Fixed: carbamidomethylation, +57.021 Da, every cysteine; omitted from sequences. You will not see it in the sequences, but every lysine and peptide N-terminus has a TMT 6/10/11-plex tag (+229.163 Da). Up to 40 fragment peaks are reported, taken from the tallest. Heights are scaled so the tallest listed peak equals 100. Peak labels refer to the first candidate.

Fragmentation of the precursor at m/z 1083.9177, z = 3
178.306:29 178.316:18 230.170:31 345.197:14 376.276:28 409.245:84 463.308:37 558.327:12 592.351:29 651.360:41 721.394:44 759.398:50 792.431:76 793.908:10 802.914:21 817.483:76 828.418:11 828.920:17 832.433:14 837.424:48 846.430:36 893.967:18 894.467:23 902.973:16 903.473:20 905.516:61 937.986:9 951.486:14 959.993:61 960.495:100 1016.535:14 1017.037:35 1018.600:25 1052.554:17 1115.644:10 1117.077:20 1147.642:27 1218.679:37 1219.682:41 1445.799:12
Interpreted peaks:
230.17,intact tag
345.20,b(1)+
376.28,y(1)+
409.25,b(3)++
463.31,y(2)+
558.33,b(6)++
592.35,y(3)+
651.36,b(8)++
721.39,y(4)+
759.40,b(10)++
792.43,y(5)+
793.91,b(11)-H2O++
802.91,b(11)++
817.48,b(3)+
837.42,b(12)-H2O++
846.43,b(12)++
893.97,b(13)-H2O++
894.47,b(13)-H2O++ iso1
902.97,b(13)++
903.47,b(13)++ iso1
905.52,y(6)+
951.49,b(14)-NH3++
959.99,b(14)++
960.50,b(14)++ iso1
1016.54,b(15)++
1018.60,y(7)+
1115.64,b(6)+
1147.64,y(8)+
1218.68,y(9)+
1219.68,y(9)+ iso1
1445.80,y(11)+
First choice: DKDGLQADTDSSINIAEILAEESK
Chance of being right: 99%
Other candidates: none close
Modifications: only the fixed ones
Precursor mass error: +2.5 ppm
Intensity explained: 87%
Cleavages seen: 18 of 23
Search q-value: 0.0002
Precursor neutral mass: 3248.731 Da
Residues whose order the peaks leave open: K2-D3, G4-Q6, A7-D8, T9-D10

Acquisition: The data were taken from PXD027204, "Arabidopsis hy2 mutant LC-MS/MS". This sample is of Arabidopsis thaliana origin. Experimental condition: strain: Col-4; material: seedlings; genotype: wild type; medium: half-strength Murashige and Skoog, 1% sucrose, agar; fraction: 5. enzyme=trypsin. Fragmentation by HCD; spectra measured on Orbitrap Fusion Lumos.